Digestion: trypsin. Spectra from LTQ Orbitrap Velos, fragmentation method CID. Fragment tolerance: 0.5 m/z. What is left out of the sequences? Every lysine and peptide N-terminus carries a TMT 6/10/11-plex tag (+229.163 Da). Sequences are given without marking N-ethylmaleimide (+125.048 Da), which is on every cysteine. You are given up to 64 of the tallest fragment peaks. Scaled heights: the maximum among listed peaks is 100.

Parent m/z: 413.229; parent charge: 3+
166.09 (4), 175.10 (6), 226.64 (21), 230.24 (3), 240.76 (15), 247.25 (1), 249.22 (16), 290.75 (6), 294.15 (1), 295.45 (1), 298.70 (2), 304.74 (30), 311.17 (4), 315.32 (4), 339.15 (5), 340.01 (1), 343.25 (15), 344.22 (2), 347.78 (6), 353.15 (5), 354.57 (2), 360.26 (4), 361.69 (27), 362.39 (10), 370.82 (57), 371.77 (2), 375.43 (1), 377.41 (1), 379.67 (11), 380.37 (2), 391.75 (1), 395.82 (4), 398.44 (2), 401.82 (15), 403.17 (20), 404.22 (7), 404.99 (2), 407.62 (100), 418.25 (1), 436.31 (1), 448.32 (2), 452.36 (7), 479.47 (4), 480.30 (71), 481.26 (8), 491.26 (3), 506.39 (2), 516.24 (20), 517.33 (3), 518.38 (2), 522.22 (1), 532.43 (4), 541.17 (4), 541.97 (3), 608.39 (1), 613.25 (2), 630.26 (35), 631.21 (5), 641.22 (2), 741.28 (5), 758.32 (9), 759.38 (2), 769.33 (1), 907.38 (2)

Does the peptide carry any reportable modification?
Nope.

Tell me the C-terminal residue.
Residue: arginine (R).

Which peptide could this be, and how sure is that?
1) LHQNICR (prob. 0.99)

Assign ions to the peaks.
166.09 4 none
175.10 6 y1+
226.64 21 none
230.24 3 none
240.76 15 b2++
247.25 1 none
249.22 16 none
290.75 6 none
294.15 1 none
295.45 1 none
298.70 2 none
304.74 30 b3++
311.17 4 none
315.32 4 a1+
339.15 5 none
340.01 1 none
343.25 15 b1+
344.22 2 none
347.78 6 none
353.15 5 none
354.57 2 none
360.26 4 none
361.69 27 b4++
362.39 10 none
370.82 57 none
371.77 2 none
375.43 1 none
377.41 1 none
379.67 11 y5++
380.37 2 none
391.75 1 none
395.82 4 none
398.44 2 none
401.82 15 none
403.17 20 y2+
404.22 7 y2+ M+1
404.99 2 none
407.62 100 parent-H2O+++
418.25 1 none
436.31 1 none
448.32 2 y6++
452.36 7 a2+
479.47 4 none
480.30 71 b2+
481.26 8 b2+ M+1
491.26 3 none
506.39 2 none
516.24 20 y3+
517.33 3 y3+ M+1
518.38 2 none
522.22 1 none
532.43 4 b6++
541.17 4 none
541.97 3 none
608.39 1 none
613.25 2 y4-NH3+
630.26 35 y4+
631.21 5 y4+ M+1
641.22 2 none
741.28 5 y5-NH3+
758.32 9 y5+
759.38 2 y5+ M+1
769.33 1 none
907.38 2 none

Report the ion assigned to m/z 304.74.
mz=304.74; ion=b3++; description=the first 3 residues (LHQ), charge 2+